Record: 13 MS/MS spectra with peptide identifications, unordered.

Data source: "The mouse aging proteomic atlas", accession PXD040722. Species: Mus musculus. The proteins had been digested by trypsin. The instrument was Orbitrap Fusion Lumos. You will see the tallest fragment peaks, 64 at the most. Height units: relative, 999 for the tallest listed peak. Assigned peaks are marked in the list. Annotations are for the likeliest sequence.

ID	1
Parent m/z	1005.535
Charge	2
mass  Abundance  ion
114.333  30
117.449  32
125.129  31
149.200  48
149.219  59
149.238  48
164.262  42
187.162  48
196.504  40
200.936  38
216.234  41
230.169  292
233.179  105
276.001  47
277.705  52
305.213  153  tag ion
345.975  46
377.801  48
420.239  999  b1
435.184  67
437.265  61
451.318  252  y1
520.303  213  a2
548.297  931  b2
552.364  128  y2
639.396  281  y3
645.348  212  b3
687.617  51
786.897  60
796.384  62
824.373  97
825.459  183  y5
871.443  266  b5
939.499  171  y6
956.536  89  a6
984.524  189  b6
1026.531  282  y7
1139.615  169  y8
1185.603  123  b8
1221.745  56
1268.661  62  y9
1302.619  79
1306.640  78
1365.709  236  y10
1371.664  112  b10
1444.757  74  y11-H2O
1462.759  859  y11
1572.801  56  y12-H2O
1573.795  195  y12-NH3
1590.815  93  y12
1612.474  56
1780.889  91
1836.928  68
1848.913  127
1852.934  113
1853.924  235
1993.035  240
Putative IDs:
#1 (tmtpro)-DQPPELSNGESTK(tmtpro) (confidence 0.99)
Backbone bonds with an ion: 11 of 12
From protein: Myocardial zonula adherens protein (Myzap, Q3UIJ9)
Observed mass: 2009.055 Da

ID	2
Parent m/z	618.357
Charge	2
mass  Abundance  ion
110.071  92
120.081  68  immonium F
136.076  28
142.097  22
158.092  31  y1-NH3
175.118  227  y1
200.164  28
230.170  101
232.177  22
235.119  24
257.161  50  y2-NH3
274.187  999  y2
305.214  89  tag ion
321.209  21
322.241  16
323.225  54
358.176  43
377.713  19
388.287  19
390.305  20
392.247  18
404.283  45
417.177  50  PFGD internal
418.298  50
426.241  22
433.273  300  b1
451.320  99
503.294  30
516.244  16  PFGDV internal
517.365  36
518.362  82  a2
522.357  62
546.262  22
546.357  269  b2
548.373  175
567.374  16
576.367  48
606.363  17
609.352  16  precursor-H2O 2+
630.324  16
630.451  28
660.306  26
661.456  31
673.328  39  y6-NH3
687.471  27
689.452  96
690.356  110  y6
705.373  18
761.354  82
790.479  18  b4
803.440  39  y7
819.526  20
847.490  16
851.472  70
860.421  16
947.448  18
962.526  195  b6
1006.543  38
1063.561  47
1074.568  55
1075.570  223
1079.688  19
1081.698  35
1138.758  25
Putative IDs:
#1 (tmtpro)-QIPFGDVR (confidence 0.98)
Backbone bonds with an ion: 5 of 7
From protein: RNA-binding protein FXR2 (Fxr2, Q9WVR4)
Observed mass: 1234.699 Da

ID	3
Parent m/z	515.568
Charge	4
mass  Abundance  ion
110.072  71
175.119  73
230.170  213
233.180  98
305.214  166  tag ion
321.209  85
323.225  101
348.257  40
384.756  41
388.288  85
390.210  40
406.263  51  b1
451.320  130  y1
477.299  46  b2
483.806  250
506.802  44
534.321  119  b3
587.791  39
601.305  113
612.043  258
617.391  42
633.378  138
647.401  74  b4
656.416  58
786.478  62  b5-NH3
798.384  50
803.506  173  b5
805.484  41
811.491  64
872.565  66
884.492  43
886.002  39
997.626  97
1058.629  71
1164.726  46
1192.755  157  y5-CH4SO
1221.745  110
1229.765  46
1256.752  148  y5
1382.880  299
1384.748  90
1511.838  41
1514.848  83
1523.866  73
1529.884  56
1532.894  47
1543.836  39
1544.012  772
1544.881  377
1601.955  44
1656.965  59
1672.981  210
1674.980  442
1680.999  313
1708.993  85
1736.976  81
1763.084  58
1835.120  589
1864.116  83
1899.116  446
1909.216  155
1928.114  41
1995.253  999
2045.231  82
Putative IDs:
#1 (tmtpro)-TAGLRPM(ox)EK(tmtpro)K(tmtpro) (confidence 0.90)
Backbone bonds with an ion: 6 of 9
From protein: Glycylpeptide N-tetradecanoyltransferase 1 (Nmt1, O70310)
Observed mass: 2058.243 Da

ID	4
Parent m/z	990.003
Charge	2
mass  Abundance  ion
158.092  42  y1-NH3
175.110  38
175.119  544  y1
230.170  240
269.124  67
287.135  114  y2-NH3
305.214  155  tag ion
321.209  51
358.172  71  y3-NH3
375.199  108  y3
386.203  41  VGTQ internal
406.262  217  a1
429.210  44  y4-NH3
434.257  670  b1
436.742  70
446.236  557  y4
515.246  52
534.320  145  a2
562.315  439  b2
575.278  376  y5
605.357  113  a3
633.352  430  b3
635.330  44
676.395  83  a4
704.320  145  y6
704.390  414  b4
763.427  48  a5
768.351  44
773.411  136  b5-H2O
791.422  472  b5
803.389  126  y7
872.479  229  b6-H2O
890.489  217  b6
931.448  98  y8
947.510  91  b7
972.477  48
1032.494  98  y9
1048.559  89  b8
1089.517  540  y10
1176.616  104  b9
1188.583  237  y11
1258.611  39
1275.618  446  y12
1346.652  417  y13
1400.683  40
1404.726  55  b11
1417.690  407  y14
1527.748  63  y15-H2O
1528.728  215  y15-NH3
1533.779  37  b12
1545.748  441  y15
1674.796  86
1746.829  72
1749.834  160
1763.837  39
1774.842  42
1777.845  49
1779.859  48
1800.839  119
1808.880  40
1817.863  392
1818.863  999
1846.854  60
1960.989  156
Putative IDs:
#1 (tmtpro)-EQAASVGTQVEEAAER (confidence 0.99)
Backbone bonds with an ion: 14 of 15
From protein: E3 ubiquitin-protein ligase TRIM56 (Trim56, Q80VI1)
Observed mass: 1977.991 Da

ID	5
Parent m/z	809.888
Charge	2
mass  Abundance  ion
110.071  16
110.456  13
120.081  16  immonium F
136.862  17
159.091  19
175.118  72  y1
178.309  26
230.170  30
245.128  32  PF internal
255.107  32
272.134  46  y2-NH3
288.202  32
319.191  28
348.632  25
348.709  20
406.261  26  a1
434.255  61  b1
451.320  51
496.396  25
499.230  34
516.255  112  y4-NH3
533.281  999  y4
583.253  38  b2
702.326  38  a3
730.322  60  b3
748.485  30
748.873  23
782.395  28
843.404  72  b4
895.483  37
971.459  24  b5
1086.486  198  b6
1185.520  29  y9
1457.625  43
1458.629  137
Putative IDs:
#1 [+304.2071]-EC[+45.9877]FLQDPFNR (confidence 0.90)
From protein: Mitochondrial intermediate peptidase (Mipep, A6H611)
Observed mass: 1617.761 Da

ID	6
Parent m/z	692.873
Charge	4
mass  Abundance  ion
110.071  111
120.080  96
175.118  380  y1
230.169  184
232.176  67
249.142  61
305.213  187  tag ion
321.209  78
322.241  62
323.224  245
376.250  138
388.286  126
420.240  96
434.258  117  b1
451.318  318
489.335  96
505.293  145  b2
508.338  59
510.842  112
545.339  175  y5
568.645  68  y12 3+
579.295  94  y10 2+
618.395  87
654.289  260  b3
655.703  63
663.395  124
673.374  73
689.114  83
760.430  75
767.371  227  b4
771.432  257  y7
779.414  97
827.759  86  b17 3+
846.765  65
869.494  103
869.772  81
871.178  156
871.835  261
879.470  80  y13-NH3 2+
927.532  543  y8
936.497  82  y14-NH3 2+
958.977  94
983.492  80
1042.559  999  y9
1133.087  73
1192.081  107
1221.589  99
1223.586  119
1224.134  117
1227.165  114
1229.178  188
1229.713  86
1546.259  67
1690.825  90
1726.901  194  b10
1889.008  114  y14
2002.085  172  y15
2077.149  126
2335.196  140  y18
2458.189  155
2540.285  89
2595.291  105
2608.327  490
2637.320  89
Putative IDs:
#1 [+304.2071]-EAC[+45.9877]IINANK[+304.2071]DDRPEGLSLR (confidence 0.90)
From protein: Afamin (Afm, O89020)
Observed mass: 2767.463 Da

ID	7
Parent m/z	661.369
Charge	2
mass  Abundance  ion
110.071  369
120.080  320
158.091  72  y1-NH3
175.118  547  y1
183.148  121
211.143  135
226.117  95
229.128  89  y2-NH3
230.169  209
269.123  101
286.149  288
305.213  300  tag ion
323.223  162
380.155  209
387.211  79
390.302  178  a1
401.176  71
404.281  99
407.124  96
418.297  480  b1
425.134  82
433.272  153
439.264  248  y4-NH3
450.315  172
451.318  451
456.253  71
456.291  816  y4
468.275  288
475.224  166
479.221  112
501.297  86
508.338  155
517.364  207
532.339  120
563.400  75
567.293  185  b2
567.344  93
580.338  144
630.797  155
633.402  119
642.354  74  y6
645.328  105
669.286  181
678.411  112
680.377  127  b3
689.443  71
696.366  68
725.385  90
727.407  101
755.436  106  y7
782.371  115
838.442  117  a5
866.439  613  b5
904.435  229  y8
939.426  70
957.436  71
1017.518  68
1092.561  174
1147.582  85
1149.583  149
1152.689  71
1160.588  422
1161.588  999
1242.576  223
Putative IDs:
#1 [+304.2071]-LC[+45.9877]LGEPLAR (confidence 0.90)
From protein: Cytochrome P450 2F2 (Cyp2f2, P33267)
Observed mass: 1320.723 Da

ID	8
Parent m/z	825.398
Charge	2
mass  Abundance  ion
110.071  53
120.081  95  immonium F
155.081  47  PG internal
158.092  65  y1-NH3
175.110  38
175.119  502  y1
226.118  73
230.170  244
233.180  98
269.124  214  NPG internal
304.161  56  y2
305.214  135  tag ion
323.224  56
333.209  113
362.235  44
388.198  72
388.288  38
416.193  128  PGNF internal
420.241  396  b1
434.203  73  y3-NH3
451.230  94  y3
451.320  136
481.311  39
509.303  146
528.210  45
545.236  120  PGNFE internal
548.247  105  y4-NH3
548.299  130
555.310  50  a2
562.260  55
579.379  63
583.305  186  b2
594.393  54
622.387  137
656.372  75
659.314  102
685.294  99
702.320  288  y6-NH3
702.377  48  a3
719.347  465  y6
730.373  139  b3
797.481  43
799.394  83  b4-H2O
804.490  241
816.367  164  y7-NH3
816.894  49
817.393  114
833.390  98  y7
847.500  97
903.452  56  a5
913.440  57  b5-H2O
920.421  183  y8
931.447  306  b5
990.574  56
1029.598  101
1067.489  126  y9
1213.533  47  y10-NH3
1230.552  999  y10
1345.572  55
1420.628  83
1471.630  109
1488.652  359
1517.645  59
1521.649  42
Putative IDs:
#1 (tmtpro)-DYFSNPGNFER (confidence 0.99)
Backbone bonds with an ion: 8 of 10
From protein: RAB11-binding protein RELCH (Relch, Q148V7)
Observed mass: 1648.781 Da

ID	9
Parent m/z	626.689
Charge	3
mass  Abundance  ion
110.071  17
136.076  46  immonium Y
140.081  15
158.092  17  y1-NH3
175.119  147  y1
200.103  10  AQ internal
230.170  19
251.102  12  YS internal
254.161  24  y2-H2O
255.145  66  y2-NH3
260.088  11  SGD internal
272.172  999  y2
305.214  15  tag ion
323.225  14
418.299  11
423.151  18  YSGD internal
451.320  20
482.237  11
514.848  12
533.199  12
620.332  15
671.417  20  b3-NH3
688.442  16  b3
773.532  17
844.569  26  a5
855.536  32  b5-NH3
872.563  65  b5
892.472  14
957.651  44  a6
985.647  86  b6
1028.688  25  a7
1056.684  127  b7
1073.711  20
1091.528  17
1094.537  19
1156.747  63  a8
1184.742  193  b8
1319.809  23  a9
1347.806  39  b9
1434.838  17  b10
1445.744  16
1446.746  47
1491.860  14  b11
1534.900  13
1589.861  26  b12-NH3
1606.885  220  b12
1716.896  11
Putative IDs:
#1 (tmtpro)-RVQIALAQYSGDPR (confidence 0.99)
Backbone bonds with an ion: 10 of 13
From protein: Collagen alpha-1(XII) chain (Col12a1, Q60847)
Observed mass: 1877.045 Da

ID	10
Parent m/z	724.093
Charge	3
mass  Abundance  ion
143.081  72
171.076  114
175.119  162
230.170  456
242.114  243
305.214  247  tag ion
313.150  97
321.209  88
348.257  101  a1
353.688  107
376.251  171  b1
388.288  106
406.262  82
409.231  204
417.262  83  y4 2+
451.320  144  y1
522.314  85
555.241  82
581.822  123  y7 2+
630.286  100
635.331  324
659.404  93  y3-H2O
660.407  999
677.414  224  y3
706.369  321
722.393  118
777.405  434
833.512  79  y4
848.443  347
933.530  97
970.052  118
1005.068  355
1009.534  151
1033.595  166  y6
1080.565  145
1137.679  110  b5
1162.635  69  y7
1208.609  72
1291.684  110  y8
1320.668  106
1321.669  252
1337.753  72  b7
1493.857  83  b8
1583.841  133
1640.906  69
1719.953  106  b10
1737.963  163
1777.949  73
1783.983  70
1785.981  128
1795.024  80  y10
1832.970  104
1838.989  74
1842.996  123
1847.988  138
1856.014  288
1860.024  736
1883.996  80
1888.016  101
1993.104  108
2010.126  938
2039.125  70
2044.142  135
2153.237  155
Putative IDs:
#1 (tmtpro)-AAK(tmtpro)EEAERPEK(tmtpro) (confidence 0.99)
Backbone bonds with an ion: 7 of 10
From protein: Glucosidase 2 subunit beta (Prkcsh, O08795)
Observed mass: 2169.257 Da

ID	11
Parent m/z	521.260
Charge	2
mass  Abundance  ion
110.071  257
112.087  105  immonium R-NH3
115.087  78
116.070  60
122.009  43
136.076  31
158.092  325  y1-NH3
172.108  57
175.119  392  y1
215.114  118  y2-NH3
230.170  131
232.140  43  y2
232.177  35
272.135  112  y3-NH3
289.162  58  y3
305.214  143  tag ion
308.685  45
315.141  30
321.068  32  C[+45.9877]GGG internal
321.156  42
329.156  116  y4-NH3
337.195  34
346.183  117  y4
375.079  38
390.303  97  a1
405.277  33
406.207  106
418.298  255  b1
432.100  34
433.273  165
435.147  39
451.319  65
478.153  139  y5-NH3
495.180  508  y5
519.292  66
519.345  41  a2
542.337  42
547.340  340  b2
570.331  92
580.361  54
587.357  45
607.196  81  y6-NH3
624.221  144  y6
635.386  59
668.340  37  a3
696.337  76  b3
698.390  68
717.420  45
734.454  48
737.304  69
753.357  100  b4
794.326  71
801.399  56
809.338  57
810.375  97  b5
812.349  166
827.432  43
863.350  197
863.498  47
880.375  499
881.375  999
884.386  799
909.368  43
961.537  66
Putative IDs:
#1 [+304.2071]-LEC[+45.9877]GGGR (confidence 0.90)
Observed mass: 1040.505 Da

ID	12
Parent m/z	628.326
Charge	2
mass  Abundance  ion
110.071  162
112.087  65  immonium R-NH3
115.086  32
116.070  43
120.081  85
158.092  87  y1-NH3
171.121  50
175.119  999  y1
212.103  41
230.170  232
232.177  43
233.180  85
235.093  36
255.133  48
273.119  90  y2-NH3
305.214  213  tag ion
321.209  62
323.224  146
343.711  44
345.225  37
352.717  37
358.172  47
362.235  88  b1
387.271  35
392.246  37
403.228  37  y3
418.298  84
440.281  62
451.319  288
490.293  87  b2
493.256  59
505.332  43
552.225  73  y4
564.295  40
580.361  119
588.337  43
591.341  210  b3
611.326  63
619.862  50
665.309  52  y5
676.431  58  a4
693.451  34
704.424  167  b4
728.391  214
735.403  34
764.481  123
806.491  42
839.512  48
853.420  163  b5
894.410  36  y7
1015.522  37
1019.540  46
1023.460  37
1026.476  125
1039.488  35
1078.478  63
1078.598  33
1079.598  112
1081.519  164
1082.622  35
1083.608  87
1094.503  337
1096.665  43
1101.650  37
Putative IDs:
#1 [+304.2071]-GQTIC[+45.9877]IDR (confidence 0.90)
From protein: Breast cancer metastasis-suppressor 1-like protein (Brms1l, Q3U1T3)
Observed mass: 1254.637 Da

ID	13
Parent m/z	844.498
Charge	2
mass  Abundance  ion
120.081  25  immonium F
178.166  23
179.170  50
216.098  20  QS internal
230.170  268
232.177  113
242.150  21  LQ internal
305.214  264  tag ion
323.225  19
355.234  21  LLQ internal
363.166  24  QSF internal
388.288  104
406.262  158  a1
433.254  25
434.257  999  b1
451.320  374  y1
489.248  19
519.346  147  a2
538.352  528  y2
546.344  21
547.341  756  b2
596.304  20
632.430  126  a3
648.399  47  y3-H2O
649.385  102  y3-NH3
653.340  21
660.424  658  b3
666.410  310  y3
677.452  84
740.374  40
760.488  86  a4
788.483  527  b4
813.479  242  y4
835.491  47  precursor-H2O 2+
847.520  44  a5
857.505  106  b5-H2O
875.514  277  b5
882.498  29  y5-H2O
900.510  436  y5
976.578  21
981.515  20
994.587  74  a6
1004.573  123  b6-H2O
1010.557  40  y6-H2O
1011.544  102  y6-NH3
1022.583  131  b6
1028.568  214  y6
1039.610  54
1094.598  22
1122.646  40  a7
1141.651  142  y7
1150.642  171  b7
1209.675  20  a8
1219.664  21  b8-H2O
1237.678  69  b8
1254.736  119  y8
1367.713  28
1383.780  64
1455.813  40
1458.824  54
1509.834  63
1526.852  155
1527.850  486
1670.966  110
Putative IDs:
#1 (tmtpro)-ELLQSFQSK(tmtpro) (confidence 0.99)
Backbone bonds with an ion: 8 of 8
From protein: Clusterin (Clu, Q06890)
Observed mass: 1686.981 Da